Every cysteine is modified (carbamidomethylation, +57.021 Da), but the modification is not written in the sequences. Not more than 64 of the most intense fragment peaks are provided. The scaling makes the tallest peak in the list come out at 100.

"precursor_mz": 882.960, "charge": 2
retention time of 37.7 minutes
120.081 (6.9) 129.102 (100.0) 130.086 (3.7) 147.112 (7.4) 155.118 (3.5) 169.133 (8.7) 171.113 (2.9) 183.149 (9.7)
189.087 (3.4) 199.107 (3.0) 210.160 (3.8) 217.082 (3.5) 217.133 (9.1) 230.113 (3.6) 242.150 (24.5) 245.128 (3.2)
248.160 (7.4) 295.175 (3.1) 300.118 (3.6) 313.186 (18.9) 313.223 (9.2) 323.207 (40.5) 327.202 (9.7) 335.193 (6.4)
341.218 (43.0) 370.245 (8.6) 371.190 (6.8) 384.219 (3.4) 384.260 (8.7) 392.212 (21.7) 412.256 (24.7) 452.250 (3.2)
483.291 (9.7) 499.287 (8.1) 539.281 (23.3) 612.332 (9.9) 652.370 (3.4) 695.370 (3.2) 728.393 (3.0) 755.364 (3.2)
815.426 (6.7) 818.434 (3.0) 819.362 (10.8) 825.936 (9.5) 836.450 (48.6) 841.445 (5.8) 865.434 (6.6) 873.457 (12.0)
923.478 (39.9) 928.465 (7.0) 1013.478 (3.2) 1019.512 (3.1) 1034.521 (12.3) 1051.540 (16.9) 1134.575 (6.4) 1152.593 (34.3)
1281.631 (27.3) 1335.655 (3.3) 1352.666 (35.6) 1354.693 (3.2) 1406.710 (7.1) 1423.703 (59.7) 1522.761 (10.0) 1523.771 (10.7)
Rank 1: NKVAAETQSPSLFGSTK
P(correct): 0.99
Mods: none; Formula: C76H125N21O27; Calculated monoisotopic mass: 1763.9054 Da; Explained intensity: 63%; Bonds covered: 15 of 16; From protein: Nuclear pore complex protein Nup50 (NUP50, Q9UKX7); Protein positions: 213-229; Organism: Homo sapiens; Observed mass: 1763.905 Da
Annotated peaks: 120.081 immonium F, 129.102 y1-H2O, 130.086 y1-NH3, 147.112 y1, 171.113 internal-VA, 189.087 internal-ST, 230.113 internal-TQ, 242.150 internal-VAA, 248.160 y2, 335.193 y3, 370.245 internal-KVAA, 371.190 internal-VAAE, 392.212 y4, 539.281 y5, 652.370 y6, 818.434 y8-H2O, 825.936 y16²⁺, 836.450 y8, 923.478 y9, 1034.521 y10-NH3, 1051.540 y10, 1134.575 y11-H2O, 1152.593 y11, 1281.631 y12, 1352.666 y13, 1423.703 y14, 1522.761 y15, 1523.771 y15 M+1

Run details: The sample is from Homo sapiens. How were the ions fragmented? By HCD.